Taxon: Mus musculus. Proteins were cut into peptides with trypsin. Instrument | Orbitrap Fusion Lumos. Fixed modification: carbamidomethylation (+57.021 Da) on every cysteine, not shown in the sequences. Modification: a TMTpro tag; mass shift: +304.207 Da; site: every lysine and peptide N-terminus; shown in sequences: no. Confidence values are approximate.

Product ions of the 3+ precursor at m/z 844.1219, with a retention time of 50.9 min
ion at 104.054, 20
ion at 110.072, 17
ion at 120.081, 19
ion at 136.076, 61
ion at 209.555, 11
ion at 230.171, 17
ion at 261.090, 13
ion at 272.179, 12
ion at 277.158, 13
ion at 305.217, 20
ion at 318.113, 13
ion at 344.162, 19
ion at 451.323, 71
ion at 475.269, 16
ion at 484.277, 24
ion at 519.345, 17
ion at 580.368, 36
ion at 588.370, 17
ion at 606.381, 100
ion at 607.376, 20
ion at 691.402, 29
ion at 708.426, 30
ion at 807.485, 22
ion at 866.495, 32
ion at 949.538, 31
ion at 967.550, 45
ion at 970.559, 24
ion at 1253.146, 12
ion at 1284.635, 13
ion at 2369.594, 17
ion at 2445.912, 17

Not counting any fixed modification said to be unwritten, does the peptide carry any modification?
No, there is none to report.

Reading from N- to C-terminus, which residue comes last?
Lysine, i.e. K.

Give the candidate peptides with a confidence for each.
TISPYTMEGYLYVQEK - 99%

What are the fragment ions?
104.05 → immonium M
136.08 → immonium Y
261.09 → internal ME
277.16 → internal YL
305.22 → cleaved tag
318.11 → internal MEG
451.32 → y(1)
519.35 → b(2)
580.37 → y(2)
588.37 → b(3)-H2O
606.38 → b(3)
691.40 → y(3)-NH3
708.43 → y(3)
807.49 → y(4)
866.50 → b(5)
949.54 → b(6)-H2O
967.55 → b(6)
970.56 → y(5)
1284.64 → b(9)

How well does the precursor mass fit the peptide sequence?
Calculated m/z: 844.1180; error: +4.6 ppm.